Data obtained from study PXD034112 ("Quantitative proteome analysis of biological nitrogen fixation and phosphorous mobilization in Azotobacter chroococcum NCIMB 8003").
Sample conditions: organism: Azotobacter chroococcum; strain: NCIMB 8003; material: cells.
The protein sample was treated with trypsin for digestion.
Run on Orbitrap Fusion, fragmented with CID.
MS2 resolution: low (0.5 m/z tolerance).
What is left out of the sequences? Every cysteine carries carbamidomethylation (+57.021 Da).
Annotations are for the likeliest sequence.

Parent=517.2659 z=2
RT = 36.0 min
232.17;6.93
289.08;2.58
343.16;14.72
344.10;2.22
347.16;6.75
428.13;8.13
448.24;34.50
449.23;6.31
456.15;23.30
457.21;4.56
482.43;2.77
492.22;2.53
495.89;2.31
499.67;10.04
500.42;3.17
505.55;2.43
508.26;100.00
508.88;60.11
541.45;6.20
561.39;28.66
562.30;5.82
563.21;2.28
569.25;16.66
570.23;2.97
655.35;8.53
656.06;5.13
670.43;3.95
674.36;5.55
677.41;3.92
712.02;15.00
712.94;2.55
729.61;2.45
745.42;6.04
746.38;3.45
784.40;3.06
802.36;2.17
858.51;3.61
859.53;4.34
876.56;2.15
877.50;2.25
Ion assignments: 232.17 y2 +GR, 347.16 y3 +D, 448.24 y4 +T, 561.39 y5 +L, 674.36 y6 +L, 745.42 y7 +A, 289.08 b2 +QC, 802.36 b7, 859.53 b8 +G, 343.16 b3-NH3, 456.15 b4-NH3, 569.25 b5-NH3, 670.43 b6-NH3, 784.40 b7-H2O, 508.26 prec-H2O++, 449.23 y4 iso1, 457.21 b4-NH3 iso1, 562.30 y5 iso1, 570.23 b5-NH3 iso1, 746.38 y7 iso1
Sequences that fit:
  QCALLTDGR (very high)
PTMs: only the fixed ones | Formula: C41H72N14O15S | Calculated monoisotopic mass: 1032.5022 Da | Precursor error: +14.5 ppm | Explained intensity: 66% | Bond coverage: 7 of 8 | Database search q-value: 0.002 | Observed mass: 1032.517 Da | Order not fixed by the main ion series: Q1-C2